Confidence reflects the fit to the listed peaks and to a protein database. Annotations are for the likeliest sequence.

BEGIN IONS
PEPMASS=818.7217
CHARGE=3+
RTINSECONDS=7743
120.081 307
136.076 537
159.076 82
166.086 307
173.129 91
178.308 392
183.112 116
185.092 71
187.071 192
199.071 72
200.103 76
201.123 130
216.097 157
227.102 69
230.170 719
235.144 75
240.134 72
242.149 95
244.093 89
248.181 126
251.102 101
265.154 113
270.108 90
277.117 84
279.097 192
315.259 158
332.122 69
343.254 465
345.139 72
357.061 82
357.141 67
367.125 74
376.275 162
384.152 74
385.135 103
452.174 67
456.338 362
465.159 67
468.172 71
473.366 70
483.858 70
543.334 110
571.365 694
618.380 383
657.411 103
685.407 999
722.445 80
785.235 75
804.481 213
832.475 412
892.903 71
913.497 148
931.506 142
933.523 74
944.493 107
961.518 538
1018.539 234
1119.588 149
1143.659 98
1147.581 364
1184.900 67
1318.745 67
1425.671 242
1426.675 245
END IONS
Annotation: 166.09 y1, 265.15 y2, 343.25 b1, 456.34 b2, 571.37 b3, 685.41 b4, 832.48 b5, 961.52 b6, 1018.54 b7, 1147.58 b8, 1425.67 b10, 944.49 b6-NH3, 315.26 a1, 657.41 a4, 804.48 a5, 933.52 a6, 1119.59 a8, 159.08 int. GT, 173.13 int. VT-CO, 183.11 int. VT-H2O, 187.07 int. EG, 201.12 int. VT, 216.10 int. TN, 244.09 int. NE, 251.10 int. YD-CO, 277.12 int. FE, 279.10 int. YD, 345.14 int. TNE, 465.16 int. GEYD, 120.08 immonium F, 136.08 immonium Y, 230.17 whole tag, 1426.68 b10 isotope
Match: [TMT6plex]-LIDNFEGEYDYVTNEGTVF (99%)
PTMs: a TMT 6/10/11-plex tag on the N-terminus
Molecular formula: C109[13C]4H161N22[15N]O38
Calculated mass: 2453.1477 Da
Intensity explained: 73%
Bond coverage: 11 of 18
Observed mass: 2453.143 Da

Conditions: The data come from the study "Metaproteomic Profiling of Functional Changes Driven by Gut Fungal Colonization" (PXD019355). Species sampled: Mus musculus. The protein sample was treated with trypsin for digestion. Run on Orbitrap Fusion Lumos, fragmented with HCD.